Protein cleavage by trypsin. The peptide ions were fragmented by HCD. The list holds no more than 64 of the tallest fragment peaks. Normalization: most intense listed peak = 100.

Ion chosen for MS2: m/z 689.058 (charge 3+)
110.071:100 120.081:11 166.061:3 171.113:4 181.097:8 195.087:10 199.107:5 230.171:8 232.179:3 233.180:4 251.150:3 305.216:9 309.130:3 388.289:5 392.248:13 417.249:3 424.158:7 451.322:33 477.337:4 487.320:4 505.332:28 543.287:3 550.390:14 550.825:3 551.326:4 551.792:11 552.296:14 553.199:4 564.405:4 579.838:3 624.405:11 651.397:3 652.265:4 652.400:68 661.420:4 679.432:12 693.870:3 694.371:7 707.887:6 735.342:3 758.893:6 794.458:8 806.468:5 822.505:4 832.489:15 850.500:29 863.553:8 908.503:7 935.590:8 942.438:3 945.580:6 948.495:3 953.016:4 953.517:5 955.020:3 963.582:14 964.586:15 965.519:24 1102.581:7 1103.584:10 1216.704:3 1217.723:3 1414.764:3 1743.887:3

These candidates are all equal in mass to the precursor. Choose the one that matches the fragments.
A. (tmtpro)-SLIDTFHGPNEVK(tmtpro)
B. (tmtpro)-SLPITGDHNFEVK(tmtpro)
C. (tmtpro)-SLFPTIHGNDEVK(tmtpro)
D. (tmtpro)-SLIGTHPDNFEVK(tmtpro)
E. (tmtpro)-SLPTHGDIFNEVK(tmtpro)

C, that is, (tmtpro)-SLFPTIHGNDEVK(tmtpro). For the b and y ions, the match counts are 6 for A, 6 for B, 15 for C, 6 for D and 6 for E.

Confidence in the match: firm, 99%
Labelled peaks: 110.071 is immonium H, 120.081 is immonium F, 171.113 is int PT-CO, 181.097 is int PT-H2O, 195.087 is int HG, 199.107 is int PT, 251.150 is int IH, 305.216 is whole tag, 309.130 is int HGN, 392.248 is b(1), 424.158 is int HGND, 451.322 is y(1), 477.337 is a(2), 487.320 is b(2)-H2O, 505.332 is b(2), 543.287 is y(7)-NH3^2, 550.390 is y(2), 550.825 is b(7)^2, 551.326 is b(7)^2 isotope, 551.792 is y(7)^2, 552.296 is y(7)^2 isotope, 624.405 is a(3), 652.400 is b(3), 661.420 is y(3)-H2O, 679.432 is y(3), 693.870 is b(10)^2, 794.458 is y(4), 822.505 is a(5), 832.489 is b(5)-H2O, 850.500 is b(5), 908.503 is y(5), 935.590 is a(6), 945.580 is b(6)-H2O, 948.495 is y(6)-NH3, 963.582 is b(6), 964.586 is b(6) isotope, 965.519 is y(6), 1102.581 is y(7)